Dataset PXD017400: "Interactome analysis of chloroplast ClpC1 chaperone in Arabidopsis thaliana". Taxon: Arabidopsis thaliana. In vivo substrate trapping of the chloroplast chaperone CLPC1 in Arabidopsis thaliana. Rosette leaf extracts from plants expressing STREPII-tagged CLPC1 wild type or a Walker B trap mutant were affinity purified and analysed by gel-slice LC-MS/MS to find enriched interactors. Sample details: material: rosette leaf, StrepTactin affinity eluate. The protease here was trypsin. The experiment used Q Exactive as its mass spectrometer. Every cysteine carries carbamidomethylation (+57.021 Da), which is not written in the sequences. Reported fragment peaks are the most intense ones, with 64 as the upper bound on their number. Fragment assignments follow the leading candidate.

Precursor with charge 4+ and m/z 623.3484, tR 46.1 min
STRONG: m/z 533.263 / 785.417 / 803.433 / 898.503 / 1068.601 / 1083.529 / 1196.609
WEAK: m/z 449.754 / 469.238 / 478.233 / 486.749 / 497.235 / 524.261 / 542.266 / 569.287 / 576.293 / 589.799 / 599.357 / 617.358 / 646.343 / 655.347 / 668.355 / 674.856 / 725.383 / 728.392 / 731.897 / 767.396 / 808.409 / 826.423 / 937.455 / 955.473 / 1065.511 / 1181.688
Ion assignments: -
Best match: no confident match
Measured neutral mass: 2489.364 Da